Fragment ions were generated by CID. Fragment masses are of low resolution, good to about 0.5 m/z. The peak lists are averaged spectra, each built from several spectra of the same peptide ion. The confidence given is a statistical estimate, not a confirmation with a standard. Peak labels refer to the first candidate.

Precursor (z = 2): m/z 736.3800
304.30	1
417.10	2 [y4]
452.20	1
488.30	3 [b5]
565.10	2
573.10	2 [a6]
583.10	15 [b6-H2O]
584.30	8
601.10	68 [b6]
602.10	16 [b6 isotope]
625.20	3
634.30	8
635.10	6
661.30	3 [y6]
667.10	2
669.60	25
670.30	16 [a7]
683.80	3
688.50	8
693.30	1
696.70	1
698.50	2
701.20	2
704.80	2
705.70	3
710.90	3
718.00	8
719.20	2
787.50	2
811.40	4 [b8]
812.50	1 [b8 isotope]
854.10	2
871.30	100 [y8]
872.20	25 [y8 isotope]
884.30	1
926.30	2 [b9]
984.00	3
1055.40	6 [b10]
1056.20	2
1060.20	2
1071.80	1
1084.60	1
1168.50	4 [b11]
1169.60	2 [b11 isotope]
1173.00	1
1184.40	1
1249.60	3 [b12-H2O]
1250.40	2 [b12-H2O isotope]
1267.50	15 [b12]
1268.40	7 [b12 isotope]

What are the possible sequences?
1) IADTSLPLDELVAD (99%)

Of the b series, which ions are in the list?
b5, b6, b8, b9, b10, b11 and b12.

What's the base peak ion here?
m/z 871.30, ion y8, the last 8 residues (PLDELVAD), charge 1+.

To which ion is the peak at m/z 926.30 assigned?
m/z 926.30 is due to b9, that is, the first 9 residues (IADTSLPLD), charge 1+.

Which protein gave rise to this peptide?
Bifunctional protein PutA (putA, P09546), residues 570 to 583.